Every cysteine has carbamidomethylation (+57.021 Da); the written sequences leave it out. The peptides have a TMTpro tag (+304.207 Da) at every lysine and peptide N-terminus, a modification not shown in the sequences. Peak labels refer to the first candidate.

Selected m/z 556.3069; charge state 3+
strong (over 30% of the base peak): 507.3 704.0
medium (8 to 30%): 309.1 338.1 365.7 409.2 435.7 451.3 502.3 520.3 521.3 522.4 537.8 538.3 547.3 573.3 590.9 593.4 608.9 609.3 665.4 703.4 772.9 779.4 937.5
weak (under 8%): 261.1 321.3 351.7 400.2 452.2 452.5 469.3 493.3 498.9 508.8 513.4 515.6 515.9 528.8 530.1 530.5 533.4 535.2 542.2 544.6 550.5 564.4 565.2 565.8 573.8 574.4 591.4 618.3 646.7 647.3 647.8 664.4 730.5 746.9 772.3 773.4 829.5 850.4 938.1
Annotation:
- 338.1: y2
- 451.3: y3
- 522.4: y4
- 593.4: y5
- 664.4: y6
- 779.4: y7
- 850.4: y8
- 937.5: y9
- 469.3: y9^2
- 520.3: b2
- 730.5: b4
- 365.7: b4^2
- 409.2: b5^2
- 537.8: b8^2
- 573.3: b9^2
- 608.9: b10^2
- 665.4: b11^2
- 746.9: b12^2
- 502.3: b2-H2O or b7^2
- 452.2: y3 M+1
Top hit: SQPLSADAAAIYR
Match confidence: 99%
Close rivals: none close
Molecular formula: C67[13C]7H120N18[15N]2O23
Calculated mass: 1665.9011 Da
Precursor error: -1.3 ppm
Intensity explained: 41%
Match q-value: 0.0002
Taxon: Streptomyces formicae
Measured neutral mass: 1665.899 Da

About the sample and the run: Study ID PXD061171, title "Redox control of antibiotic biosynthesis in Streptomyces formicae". The material is from Streptomyces formicae. Conditions of this sample: material: whole-cell biomass; medium: SFM agar; time: 5 days growth. The proteins had been digested by trypsin. Instrument: Orbitrap Eclipse; fragmentation: CID. Expect fragment mass errors of up to 0.5 m/z.